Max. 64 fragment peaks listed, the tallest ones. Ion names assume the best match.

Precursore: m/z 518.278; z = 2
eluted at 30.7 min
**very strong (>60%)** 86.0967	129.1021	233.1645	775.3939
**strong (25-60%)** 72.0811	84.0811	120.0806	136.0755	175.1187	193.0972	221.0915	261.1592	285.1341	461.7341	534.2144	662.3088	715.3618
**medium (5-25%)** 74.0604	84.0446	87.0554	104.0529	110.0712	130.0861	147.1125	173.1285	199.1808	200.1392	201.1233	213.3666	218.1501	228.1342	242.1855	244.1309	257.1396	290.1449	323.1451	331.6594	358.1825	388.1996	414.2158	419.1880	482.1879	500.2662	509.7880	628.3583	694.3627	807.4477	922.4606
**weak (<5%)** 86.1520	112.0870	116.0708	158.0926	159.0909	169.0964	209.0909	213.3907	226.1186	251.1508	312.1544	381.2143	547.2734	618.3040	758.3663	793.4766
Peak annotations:
84.0446 → E-H2O immonium
84.0811 → K-NH3 immonium
86.0967 → L/I immonium
112.0870 → R-NH3 immonium
120.0806 → F immonium
158.0926 → y1-NH3+
175.1187 → y1+
233.1645 → a2+
242.1855 → int(LK)
244.1309 → int(KD)
261.1592 → b2+
290.1449 → y2+
323.1451 → y5-NH3++
331.6594 → y5++
388.1996 → y6++
419.1880 → y3+
461.7341 → y7++
534.2144 → y4+
662.3088 → y5+
758.3663 → y6-NH3+
775.3939 → y6+
922.4606 → y7+
Best match: LFLKDEDR
Confidence in the match: very high
Mods: none; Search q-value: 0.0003; Neutral mass: 1034.541 Da; Residues the ladder does not order: none

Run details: The sample originates from Maribacter sp. MAR_2009_72. Conditions of this sample: strain: MAR_2009_72 (DSM 29384); material: cells; medium: HaHa_100V with 0.3 g/L casamino acids; treatment: galactose; dose: 2 g/L; time: harvest at OD600 0.25. Digestion protease: trypsin. The peptide ions were fragmented by HCD; the mass spectrometer was Q Exactive HF.